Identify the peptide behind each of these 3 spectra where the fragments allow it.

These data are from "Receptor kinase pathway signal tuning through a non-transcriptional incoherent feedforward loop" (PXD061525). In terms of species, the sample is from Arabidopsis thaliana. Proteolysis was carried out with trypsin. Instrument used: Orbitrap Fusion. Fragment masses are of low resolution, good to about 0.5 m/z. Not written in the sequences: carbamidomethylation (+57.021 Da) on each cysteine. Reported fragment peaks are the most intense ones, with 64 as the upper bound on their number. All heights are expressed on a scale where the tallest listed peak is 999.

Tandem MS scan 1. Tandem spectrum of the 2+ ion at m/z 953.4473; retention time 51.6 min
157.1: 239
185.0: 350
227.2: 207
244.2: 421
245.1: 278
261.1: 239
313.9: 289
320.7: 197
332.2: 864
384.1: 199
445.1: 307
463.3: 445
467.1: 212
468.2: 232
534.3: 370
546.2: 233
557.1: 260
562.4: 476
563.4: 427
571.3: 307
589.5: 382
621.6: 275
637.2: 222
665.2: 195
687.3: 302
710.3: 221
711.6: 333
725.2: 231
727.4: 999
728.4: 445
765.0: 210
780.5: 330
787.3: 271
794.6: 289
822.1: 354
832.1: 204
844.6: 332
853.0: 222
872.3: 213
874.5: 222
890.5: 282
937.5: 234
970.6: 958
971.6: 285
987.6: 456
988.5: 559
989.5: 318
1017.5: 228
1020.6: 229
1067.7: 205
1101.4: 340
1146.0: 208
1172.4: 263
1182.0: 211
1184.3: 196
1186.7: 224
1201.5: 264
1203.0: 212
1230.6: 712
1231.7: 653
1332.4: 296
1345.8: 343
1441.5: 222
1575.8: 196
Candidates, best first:
1. SPFMVNPYPYFGFDPK 99%
Calculated monoisotopic mass: 1904.8807 Da
Cleavages seen: 8 of 15
Observed mass: 1904.880 Da
Order taken from the database: S1-P2, P7-Y8, P9-Y10, F11-D14, P15-K16
What each peak is:
m/z 244.2: y2
m/z 710.3: y6
m/z 970.6: y8
m/z 1230.6: y10
m/z 185.0: b2
m/z 332.2: b3
m/z 463.3: b4
m/z 562.4: b5
m/z 227.2: y2-NH3
m/z 157.1: a2
m/z 534.3: a5
m/z 971.6: y8 M+1
m/z 1231.7: y10 M+1

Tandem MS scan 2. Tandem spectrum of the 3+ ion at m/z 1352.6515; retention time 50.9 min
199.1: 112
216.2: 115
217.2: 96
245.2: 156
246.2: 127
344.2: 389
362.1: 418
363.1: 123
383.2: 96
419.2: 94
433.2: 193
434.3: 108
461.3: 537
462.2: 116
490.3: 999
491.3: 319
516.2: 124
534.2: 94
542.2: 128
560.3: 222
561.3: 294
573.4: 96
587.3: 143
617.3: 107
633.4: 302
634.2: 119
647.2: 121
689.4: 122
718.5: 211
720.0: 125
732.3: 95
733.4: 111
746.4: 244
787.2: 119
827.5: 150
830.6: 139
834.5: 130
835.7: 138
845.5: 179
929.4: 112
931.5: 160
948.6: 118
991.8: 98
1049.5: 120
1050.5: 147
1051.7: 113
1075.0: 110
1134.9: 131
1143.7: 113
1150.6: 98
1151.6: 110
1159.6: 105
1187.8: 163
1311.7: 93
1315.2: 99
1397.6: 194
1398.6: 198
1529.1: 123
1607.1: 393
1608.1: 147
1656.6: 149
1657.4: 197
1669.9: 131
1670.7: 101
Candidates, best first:
1. GDIPTYVVGVNAELYSHEDTIISNASCTTNCLAPFVK 90%
Calculated monoisotopic mass: 4054.9292 Da
Cleavages seen: 13 of 36
Observed mass: 4054.933 Da
Order taken from the database: G1-P4, T5-Y6, G9-I22, S23-A25, S26-C27, C31-L32, P34-F35, V36-K37
What each peak is:
m/z 246.2: y2
m/z 490.3: y4
m/z 561.3: y5
m/z 834.5: y7
m/z 948.6: y8
m/z 1049.5: y9
m/z 1150.6: y10
m/z 1397.6: y12
m/z 1669.9: y15
m/z 383.2: b4
m/z 647.2: b6
m/z 746.4: b7
m/z 845.5: b8
m/z 931.5: y8-NH3
m/z 827.5: b8-H2O
m/z 491.3: y4 M+1
m/z 1398.6: y12 M+1
m/z 1670.7: y15 M+1

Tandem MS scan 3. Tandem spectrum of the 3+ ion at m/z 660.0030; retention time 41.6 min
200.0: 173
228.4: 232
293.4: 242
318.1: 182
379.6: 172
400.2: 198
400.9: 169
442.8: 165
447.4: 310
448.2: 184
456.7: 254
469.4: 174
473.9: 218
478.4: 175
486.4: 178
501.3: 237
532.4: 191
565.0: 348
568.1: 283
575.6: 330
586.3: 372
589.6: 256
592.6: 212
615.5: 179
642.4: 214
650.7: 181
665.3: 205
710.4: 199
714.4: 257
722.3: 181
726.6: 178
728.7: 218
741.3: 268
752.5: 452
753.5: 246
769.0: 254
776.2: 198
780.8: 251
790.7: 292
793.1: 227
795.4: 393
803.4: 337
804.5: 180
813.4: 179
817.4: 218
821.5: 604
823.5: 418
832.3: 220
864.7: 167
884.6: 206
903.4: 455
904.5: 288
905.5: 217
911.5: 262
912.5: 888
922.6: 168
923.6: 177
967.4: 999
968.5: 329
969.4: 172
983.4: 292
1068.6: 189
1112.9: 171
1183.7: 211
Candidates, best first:
1. LNRLPSACVGDMVM[+15.9949]ATVK 70%
2. LNRLPSACVGDM[+15.9949]VMATVK 25%
Observed mass: 1976.987 Da
What each peak is (best match):
m/z 565.0: y5
m/z 795.4: y7
m/z 967.4: y9
m/z 741.3: y14++
m/z 752.5: b7
m/z 912.5: b8
m/z 456.7: b8++
m/z 1068.6: b10
m/z 1183.7: b11
m/z 592.6: b11++
m/z 780.8: b14++
m/z 400.2: y4-H2O
m/z 469.4: a4
m/z 753.5: b7 M+1
m/z 968.5: y9 M+1